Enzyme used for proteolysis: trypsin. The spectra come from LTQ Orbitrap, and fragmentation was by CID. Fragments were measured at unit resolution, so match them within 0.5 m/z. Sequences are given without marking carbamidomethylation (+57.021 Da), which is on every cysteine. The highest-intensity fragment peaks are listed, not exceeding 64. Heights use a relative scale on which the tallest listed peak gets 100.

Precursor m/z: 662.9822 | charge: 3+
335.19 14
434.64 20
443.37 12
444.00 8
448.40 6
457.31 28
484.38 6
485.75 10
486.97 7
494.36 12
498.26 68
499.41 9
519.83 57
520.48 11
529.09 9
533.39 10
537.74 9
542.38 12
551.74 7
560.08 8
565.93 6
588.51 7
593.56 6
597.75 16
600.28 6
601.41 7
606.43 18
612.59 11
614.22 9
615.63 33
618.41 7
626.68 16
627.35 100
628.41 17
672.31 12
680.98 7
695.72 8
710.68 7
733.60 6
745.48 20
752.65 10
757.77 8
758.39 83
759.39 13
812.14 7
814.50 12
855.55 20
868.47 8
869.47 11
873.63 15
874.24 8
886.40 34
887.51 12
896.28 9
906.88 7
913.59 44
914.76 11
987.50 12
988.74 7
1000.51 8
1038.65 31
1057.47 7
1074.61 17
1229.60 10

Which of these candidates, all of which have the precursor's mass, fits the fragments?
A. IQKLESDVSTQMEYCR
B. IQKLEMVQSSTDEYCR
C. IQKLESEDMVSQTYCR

Best fit: A
Counting the matched b and y ions gives 23 for A, 12 for B and 12 for C.

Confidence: firm
Identified fragments: 335.19 y2 +CR | 498.26 y3 +Y | 627.35 y4 +E | 758.39 y5 +M | 886.40 y6 +Q | 444.00 y6^2 | 987.50 y7 +T | 494.36 y7^2 | 1074.61 y8 +S | 537.74 y8^2 | 873.63 y14^2 | 612.59 b5 | 814.50 b7 +SD | 913.59 b8 +V | 457.31 b8^2 | 1000.51 b9 +S | 1229.60 b11 +TQ | 615.63 b11^2 | 680.98 b12^2 +M | 745.48 b13^2 +E | 906.88 b15^2 +YC | 868.47 y6-H2O | 869.47 y6-NH3 | 1057.47 y8-NH3 | 448.40 b8-H2O^2 | 542.38 b10-H2O^2 | 606.43 b11-H2O^2 | 499.41 y3 13C | 628.41 y4 13C | 759.39 y5 13C | 887.51 y6 13C | 914.76 b8 13C